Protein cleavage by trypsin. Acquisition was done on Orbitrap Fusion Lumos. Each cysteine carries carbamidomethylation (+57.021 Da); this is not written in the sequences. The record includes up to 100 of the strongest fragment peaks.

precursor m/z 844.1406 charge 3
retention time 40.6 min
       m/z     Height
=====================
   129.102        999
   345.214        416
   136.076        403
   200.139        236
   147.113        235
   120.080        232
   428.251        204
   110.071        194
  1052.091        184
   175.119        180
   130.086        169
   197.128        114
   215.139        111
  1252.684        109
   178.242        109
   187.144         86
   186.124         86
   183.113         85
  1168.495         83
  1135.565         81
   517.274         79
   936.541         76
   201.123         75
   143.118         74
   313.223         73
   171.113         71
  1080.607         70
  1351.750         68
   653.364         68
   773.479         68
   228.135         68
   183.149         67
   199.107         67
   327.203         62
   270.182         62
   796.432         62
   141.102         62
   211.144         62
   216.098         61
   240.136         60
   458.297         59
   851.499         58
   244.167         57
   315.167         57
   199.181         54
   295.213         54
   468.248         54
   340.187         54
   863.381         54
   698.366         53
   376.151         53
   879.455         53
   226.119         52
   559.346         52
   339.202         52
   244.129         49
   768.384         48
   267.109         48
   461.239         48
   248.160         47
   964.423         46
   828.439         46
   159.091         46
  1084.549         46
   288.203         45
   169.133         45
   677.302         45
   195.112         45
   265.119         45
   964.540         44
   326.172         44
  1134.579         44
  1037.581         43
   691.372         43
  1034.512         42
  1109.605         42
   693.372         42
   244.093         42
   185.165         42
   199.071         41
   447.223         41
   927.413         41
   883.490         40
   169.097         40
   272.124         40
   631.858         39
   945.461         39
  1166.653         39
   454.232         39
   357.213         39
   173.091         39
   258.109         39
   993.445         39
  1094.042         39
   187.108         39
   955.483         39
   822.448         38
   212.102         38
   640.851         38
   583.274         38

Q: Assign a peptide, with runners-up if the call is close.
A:
1. AKIDPLQEGKVVTNTYTLTLPTK (confidence 99%)

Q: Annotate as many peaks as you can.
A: {"y1-H2O": 129.102, "y1-NH3": 130.086, "immonium Y": 136.076, "y1": 147.113, "b2-NH3": 183.113, "b2": 200.139, "y2": 248.160, "b3-H2O": 295.213, "b3": 313.223, "int. EGK": 315.167, "int. IDP": 326.172, "y3-H2O": 327.203, "int. PLQ": 339.202, "y3": 345.214, "int. KID": 357.213, "b4": 428.251, "int. DPLQ": 454.232, "y4": 458.297, "b9-NH3++": 468.248, "y5": 559.346, "int. PLQEGK": 653.364, "y7": 773.479, "y8": 936.541, "y9": 1037.581, "y19++": 1052.091, "b10": 1080.607, "y20++": 1109.605, "y11": 1252.684, "y12": 1351.750}